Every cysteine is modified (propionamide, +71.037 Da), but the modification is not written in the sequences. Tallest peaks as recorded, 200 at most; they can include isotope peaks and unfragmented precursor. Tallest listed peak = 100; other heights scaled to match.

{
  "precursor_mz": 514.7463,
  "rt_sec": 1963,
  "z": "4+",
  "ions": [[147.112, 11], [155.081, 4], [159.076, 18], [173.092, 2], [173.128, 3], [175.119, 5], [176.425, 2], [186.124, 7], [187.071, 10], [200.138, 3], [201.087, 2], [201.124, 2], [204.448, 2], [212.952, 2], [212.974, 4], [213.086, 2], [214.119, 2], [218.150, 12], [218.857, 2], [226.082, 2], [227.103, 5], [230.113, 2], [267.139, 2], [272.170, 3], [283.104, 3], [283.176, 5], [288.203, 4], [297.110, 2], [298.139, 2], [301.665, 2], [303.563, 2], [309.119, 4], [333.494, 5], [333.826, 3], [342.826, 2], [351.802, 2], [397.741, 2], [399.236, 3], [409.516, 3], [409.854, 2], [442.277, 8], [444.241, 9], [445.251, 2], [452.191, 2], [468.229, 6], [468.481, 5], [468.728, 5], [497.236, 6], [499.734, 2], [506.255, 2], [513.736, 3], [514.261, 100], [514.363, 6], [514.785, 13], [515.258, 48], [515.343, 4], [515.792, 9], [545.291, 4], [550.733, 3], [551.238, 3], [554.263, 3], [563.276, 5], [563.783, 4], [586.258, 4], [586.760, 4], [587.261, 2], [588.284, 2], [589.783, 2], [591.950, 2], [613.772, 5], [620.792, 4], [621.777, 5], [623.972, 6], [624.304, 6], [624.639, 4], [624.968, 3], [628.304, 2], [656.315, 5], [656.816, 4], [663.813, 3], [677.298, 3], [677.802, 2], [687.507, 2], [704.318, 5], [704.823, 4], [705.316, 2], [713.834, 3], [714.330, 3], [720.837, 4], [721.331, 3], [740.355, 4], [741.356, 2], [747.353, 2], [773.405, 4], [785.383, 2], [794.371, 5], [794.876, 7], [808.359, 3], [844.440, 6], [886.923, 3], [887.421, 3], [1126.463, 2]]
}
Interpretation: GEPGKFEAN[+0.9840]GSHAEVTPEAK, 98%
Formula: C88H134N24O33
Intensity explained: 30%
Cleavages seen: 13 of 19
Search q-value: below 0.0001
Observed mass: 2054.956 Da
Annotation: 147.112 y1 | 159.076 a2 | 187.071 b2 | 200.138 y2-18 | 201.124 y2-17 | 218.150 y2 | 283.176 internal PGK | 298.139 internal PEA | 444.241 y4 | 468.229 y18(4+) | 468.481 y18(4+)+i | 468.728 y18(4+)+2i | 545.291 y5 | 563.276 y11(2+) | 563.783 y11(2+)+i | 620.792 y12(2+) | 623.972 y18(3+) | 624.304 y18(3+)+i | 624.639 y18(3+)+2i | 624.968 y18(3+)+3i | 656.315 y13(2+) | 656.816 y13(2+)+i | 720.837 y14(2+) | 773.405 y7 | 794.371 y15(2+) | 794.876 y15(2+)+i | 844.440 y8 | 886.923 y17(2+) | 887.421 y17(2+)+i

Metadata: The biological source of the sample is Bos taurus. Conditions of this sample: strain: German Holstein; material: kidney cortex and medulla; medium: total mixed ration, 15% crude protein. Protease: trypsin. Spectra from Q Exactive HF.